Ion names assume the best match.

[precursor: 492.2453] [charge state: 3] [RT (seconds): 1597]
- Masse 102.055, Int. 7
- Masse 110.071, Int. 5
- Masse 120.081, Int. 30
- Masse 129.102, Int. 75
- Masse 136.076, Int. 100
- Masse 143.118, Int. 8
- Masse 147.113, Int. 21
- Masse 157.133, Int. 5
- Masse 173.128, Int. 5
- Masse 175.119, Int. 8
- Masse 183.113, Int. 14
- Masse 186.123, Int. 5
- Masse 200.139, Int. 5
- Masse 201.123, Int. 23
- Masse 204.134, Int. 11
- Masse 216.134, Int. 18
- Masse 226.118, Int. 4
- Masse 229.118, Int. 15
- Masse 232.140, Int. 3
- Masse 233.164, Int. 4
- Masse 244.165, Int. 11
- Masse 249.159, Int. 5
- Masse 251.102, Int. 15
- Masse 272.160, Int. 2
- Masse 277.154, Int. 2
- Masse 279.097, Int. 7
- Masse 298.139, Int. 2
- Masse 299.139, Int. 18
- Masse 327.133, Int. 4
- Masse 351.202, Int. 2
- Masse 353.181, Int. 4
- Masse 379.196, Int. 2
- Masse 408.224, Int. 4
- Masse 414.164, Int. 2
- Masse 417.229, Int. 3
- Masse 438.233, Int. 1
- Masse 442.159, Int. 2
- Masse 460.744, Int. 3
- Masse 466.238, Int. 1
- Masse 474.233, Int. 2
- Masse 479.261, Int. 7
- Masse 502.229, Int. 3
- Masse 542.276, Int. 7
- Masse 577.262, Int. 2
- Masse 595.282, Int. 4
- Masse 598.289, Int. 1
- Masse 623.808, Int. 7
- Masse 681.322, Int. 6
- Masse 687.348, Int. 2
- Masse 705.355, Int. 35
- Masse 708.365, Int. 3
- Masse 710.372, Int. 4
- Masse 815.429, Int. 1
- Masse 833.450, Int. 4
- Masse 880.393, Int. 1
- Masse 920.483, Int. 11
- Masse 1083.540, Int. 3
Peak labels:
  147.113 y1
  204.134 y2
  351.202 y3
  408.224 y4
  479.261 y5
  705.355 y7
  353.181 y7^2+
  833.450 y8
  417.229 y8^2+
  920.483 y9
  460.744 y9^2+
  1083.540 y10
  542.276 y10^2+
  623.808 y11^2+
  681.322 y12^2+
  229.118 b2
  129.102 y1-H2O
  186.123 y2-H2O
  687.348 y7-H2O
  201.123 a2
  216.134 SK internal
  251.102 YS internal
  279.097 DY internal
  298.139 PEA internal
  299.139 YY-CO internal
  327.133 YY internal
  379.196 YSK internal
  414.164 YYS internal
  442.159 DYY internal
  502.229 PEAGF internal
  102.055 imm(E)
  120.081 imm(F)
  136.076 imm(Y)
Hits:
#1 LDYYSKPEAGFGK (99%)
Chemical formula: C69H99N15O21
Theoretical neutral mass: 1473.7140 Da
Intensity explained: 82%
Cleavages seen: 11 of 12
Measured neutral mass: 1473.714 Da
Residues whose order the peaks leave open: P7-E8

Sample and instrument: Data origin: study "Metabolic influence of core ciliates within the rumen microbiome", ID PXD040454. Sampled organism(s): Capra hircus. For digestion, trypsin was used. Measured on Q Exactive HF.